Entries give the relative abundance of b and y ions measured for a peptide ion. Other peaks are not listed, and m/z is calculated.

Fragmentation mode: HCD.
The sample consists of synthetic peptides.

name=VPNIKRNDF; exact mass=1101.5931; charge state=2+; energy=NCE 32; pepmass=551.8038
m/z	intensidad	asignación
166.086	37	y1
197.128	31	b2
276.132	19	y4++
311.171	30	b3
396.722	22	y6++
453.743	68	y7++
469.264	75	b8++
502.270	1000	y8++
679.352	122	y5
792.436	94	y6
906.479	206	y7
1003.532	94	y8
$$$$

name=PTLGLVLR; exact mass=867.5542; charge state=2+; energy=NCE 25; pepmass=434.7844
m/z	intensidad	asignación
175.119	49	y1
199.108	395	b2
288.203	33	y2
312.192	41	b3
335.734	15	y6++
369.213	31	b4
386.258	13	y7++
387.271	90	y3
482.297	21	b5
500.355	81	y4
557.377	599	y5
581.366	16	b6
670.461	1000	y6
694.450	6	b7
771.509	658	y7
$$$$

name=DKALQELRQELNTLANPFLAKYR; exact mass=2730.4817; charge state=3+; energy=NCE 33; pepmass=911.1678
m/z	intensidad	asignación
175.119	159	y1
244.129	186	b2
315.166	232	b3
338.182	77	y2
399.237	50	y6++
428.250	81	b4
447.763	269	y7++
466.277	70	y3
504.785	88	y8++
537.314	173	y4
540.303	59	y9++
556.309	34	b5
596.846	39	y10++
606.323	191	b10++
647.369	43	y11++
650.398	154	y5
662.865	176	b11++
685.352	24	b6
704.391	27	y12++
719.886	268	b12++
770.410	386	b13++
797.467	177	y6
798.436	84	b7
826.952	155	b14++
862.471	129	b15++
894.520	1000	y7
919.492	153	b16++
954.537	46	b8
967.534	89	y16++
1008.562	536	y8
1024.076	125	y17++
1079.600	545	y9
1082.595	30	b9
1088.597	184	y18++
1152.627	279	y19++
1192.684	133	y10
1209.169	246	y20++
1211.638	70	b10
1244.687	256	y21++
1293.731	50	y11
1324.722	46	b11
1407.774	61	y12
$$$$

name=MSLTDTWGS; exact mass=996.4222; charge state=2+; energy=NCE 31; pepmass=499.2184
m/z	intensidad	asignación
106.050	543	y1
163.071	1000	y2
219.080	502	b2
332.164	109	b3
433.212	176	b4
548.238	117	b5
$$$$

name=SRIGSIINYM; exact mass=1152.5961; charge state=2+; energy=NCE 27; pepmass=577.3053
m/z	intensidad	asignación
150.058	177	y1
244.140	28	b2
307.685	15	b6++
313.122	382	y2
357.224	12	b3
364.227	61	b7++
414.246	15	b4
421.248	129	b8++
427.165	72	y3
501.278	37	b5
502.780	184	b9++
540.249	23	y4
614.362	400	b6
727.446	507	b7
841.489	1000	b8
910.470	7	y8
1004.552	223	b9
$$$$

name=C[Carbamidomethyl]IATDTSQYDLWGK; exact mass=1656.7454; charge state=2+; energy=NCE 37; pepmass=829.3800
m/z	intensidad	asignación
147.113	187	y1
204.134	544	y2
274.122	1000	b2
345.159	383	b3
390.214	707	y3
503.298	325	y4
618.325	237	y5
749.313	28	b7
781.388	197	y6
909.446	32	y7
996.479	103	y8
1097.526	91	y9
1212.553	56	y10
1313.601	104	y11
1384.638	87	y12
$$$$

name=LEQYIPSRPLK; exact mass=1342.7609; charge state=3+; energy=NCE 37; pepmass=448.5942
m/z	intensidad	asignación
147.113	50	y1
243.134	95	b2
260.197	8	y2
349.221	190	y6++
357.250	67	y3
371.193	62	b3
405.763	4	y7++
513.351	21	y4
551.324	63	y9++
600.383	121	y5
697.436	1000	y6
810.520	133	y7
973.583	90	y8
$$$$

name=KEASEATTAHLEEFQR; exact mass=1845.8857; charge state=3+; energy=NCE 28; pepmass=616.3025
m/z	intensidad	asignación
175.119	10	y1
258.145	7	b2
329.182	8	b3
450.246	9	y3
479.741	36	y7++
513.746	48	b10++
515.259	10	y8++
545.257	4	b5
565.783	7	y9++
570.288	16	b11++
579.289	15	y4
616.294	1000	b6
616.307	1000	y10++
634.810	9	b12++
651.826	20	y11++
699.331	6	b13++
708.331	46	y5
716.347	10	y12++
717.341	7	b7
759.863	28	y13++
795.381	98	y14++
818.389	8	b8
821.415	47	y6
836.894	6	b15++
859.903	87	y15++
889.426	23	b9
958.474	22	y7
1029.511	9	y8
1130.559	4	y9
1231.607	4	y10
$$$$

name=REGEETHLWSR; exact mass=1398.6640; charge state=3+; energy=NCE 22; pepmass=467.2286
m/z	intensidad	asignación
175.119	62	y1
262.151	85	y2
281.161	56	y4++
286.151	14	b2
349.690	366	y5++
351.656	26	b6++
400.214	1000	y6++
420.186	981	b7++
448.230	746	y3
464.735	65	y7++
472.215	113	b4
476.728	600	b8++
557.767	28	y9++
561.314	706	y4
569.767	69	b9++
601.258	469	b5
613.283	53	b10++
622.289	54	y10++
698.373	74	y5
702.305	237	b6
839.364	74	b7
$$$$

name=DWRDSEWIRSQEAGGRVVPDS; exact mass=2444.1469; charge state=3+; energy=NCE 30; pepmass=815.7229
m/z	intensidad	asignación
106.050	53	y1
302.114	182	b2
318.130	1000	y3
417.198	83	y4
458.215	202	b3
573.242	236	b4
622.794	178	b9++
666.310	95	b10++
679.345	216	y13++
735.887	129	y14++
786.410	275	y8
789.316	400	b6
794.861	395	b12++
828.926	668	y15++
830.379	92	b13++
857.448	483	y9
893.448	105	y16++
936.964	572	y17++
975.396	169	b7
986.490	204	y10
994.477	539	y18++
1064.520	298	b18++
1201.581	167	y12
$$$$